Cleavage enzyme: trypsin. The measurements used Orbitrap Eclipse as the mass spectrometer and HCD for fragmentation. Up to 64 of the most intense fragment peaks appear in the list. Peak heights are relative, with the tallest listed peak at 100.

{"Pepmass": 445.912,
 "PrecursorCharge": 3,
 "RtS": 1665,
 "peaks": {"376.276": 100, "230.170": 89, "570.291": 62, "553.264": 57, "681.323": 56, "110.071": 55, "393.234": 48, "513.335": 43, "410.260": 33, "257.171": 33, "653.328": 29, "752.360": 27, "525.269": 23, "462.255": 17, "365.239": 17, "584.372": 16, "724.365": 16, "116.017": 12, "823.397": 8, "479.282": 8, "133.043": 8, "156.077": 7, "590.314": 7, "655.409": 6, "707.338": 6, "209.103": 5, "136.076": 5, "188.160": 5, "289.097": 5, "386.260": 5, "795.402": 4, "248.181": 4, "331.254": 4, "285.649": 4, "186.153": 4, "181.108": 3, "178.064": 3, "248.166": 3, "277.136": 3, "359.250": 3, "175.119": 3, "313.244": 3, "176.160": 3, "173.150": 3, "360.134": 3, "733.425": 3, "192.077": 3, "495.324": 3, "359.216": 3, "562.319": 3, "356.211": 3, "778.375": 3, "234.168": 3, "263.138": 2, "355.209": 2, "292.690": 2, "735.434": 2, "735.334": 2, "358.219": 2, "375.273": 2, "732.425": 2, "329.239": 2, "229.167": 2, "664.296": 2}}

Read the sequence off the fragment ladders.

Neutral mass 1334.714 Da (precursor m/z 445.912, 3+).

y ions: C-terminus first, starting mass water plus a proton (19.018):
y1 376.276: +357.258 = K(+229.16)
y2 513.335: +137.059 = H
y3 584.372: +71.037 = A
y4 655.409: +71.037 = A
Going from the last y ion to the whole peptide (MH+): 680.31 = unidentified residues

Series: b; read from: N-terminus; start: a proton (1.007):
b1 393.234: +392.227 = Y with the terminal +229.16
b2 553.264: +160.030 = C(+57.02)
b3 681.323: +128.059 = Q
b4 752.360: +71.037 = A
b5 823.397: +71.037 = A
Going from the last b ion to the whole peptide (MH+ minus water): 494.31 = tentatively H + K(+229.16), order unknown

Answer: the peptide is (+229.16)-YC(+57.02)QAAHK(+229.16), with calculated mass 1334.717 Da.

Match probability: 0.99
Assignments: y1 (376.28); y2 (513.34); y2^2 (257.17); y3 (584.37); y3^2 (292.69); y4 (655.41); b1 (393.23); b2 (553.26); b3 (681.32); b4 (752.36); b5 (823.40); y1-NH3 (359.25); y2-H2O (495.32); b3-NH3 (664.30); b4-NH3 (735.33); a1 (365.24); a2 (525.27); a3 (653.33); a4 (724.37); a5 (795.40); int(AH-CO) (181.11); int(AH) (209.10); int(C(+57.02)Q) (289.10); int(C(+57.02)QA) (360.13); immonium H (110.07); immonium C(cam) (133.04); immonium Y (136.08); cleaved tag (230.17)